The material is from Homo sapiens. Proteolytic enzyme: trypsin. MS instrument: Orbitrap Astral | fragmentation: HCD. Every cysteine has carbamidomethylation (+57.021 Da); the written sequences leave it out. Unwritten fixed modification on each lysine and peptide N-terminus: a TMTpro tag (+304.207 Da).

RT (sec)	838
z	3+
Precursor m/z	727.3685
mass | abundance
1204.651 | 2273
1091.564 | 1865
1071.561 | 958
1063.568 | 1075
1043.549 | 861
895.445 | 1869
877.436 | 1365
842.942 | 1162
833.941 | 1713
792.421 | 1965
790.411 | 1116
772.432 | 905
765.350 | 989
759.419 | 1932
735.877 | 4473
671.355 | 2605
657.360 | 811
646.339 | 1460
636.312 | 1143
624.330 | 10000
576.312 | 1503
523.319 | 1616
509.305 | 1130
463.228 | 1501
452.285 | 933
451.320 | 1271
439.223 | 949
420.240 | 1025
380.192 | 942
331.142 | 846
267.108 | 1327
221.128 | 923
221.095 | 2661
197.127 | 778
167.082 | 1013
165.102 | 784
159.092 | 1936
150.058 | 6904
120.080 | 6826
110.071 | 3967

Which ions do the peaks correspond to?
624.33 is b3; 150.06 is y1; 120.08 is imm. F; 735.88 is b11(2+); 110.07 is imm. H; 221.10 is y2; 671.36 is b10(2+); 1204.65 is b9; 792.42 is b12(2+); 895.45 is b6; 1091.56 is b8; 833.94 is b13-H2O(2+); 576.31 is int. PVLHE; 877.44 is b6-H2O; 267.11 is int. HE; 842.94 is b13(2+); 509.31 is b2; 1063.57 is a8; 380.19 is int. LHE; 331.14 is y3-H2O; 197.13 is int. PV

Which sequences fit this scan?
GFDPSSPVLHELTFQAM (confidence 0.99)

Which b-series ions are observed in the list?
b2, b3, b6, b8, b9, b10, b11, b12 and b13.